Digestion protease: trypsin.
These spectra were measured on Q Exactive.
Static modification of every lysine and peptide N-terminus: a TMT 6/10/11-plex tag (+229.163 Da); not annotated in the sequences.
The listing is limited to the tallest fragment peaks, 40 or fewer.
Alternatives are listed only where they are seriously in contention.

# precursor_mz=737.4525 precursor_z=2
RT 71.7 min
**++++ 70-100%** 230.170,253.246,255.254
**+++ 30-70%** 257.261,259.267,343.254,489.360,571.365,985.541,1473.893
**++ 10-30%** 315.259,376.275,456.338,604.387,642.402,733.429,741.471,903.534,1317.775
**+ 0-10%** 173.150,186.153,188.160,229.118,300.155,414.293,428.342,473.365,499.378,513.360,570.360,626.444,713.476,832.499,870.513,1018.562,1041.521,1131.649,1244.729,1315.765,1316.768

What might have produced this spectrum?
#1 LLDAVEDLK (99%)

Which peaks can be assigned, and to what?
376.28  y1
489.36  y2
604.39  y3
733.43  y4
832.50  y5
903.53  y6
1018.56  y7
1131.65  y8
343.25  b1
456.34  b2
571.37  b3
642.40  b4
741.47  b5
870.51  b6
985.54  b7
315.26  a1
428.34  a2
713.48  a5
1473.89  parent
229.12  int LD
300.16  int LDA
230.17  whole tag

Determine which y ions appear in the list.
y1, y2, y3, y4, y5, y6, y7 and y8.